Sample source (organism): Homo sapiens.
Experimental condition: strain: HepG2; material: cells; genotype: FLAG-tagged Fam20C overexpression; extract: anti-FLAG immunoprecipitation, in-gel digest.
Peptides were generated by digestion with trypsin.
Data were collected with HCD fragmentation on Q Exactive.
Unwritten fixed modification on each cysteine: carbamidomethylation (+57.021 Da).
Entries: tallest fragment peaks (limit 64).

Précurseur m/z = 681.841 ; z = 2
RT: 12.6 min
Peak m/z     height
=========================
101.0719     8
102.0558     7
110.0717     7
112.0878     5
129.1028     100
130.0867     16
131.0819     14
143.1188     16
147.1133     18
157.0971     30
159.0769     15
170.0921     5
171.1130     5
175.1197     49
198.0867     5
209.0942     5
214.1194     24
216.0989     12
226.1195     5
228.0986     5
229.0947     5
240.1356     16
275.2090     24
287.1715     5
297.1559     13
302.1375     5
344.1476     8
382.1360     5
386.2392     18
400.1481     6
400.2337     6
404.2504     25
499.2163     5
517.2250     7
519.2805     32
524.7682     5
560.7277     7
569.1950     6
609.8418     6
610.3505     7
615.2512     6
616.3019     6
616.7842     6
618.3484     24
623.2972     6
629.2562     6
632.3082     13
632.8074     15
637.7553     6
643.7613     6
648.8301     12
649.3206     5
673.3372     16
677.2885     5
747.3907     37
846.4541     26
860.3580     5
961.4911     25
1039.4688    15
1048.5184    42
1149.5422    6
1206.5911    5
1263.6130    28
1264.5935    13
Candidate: VGGTSDVEVN(+0.98)EKK
Confidence in the match: 0.99
Modified residues: deamidation on N10; Chemical formula: C56H95N15O24; Calculated mass: 1361.6674 Da; Cleavages seen: 12 of 12; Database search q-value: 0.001; Protein: 60 kDa heat shock protein, mitochondrial (HSPD1, P10809); Protein positions: 406-418; Protein's organism: Homo sapiens; Precursor neutral mass: 1361.667 Da
Fragment assignments:
immonium E: 102.0558
a2: 129.1028
y1-NH3: 130.0867
internal-GT-CO: 131.0819
y1: 147.1133
b2: 157.0971
internal-GT: 159.0769
internal-GGT-H2O: 198.0867
b3: 214.1194
internal-GGT: 216.0989
y2: 275.2090
b4-H2O: 297.1559
internal-SDV: 302.1375
internal-DVE: 344.1476
y3-H2O: 386.2392
y3: 404.2504
b6-H2O: 499.2163
b6: 517.2250
y4: 519.2805
y9 2+: 524.7682
b7: 616.3019
y5: 618.3484
y12-H2O 2+: 623.2972
y12 2+: 632.3082
y12 2+ isotope: 632.8074
precursor-NH3 2+: 673.3372
y6: 747.3907
y7: 846.4541
y8: 961.4911
y9: 1048.5184
y11: 1206.5911
y12: 1263.6130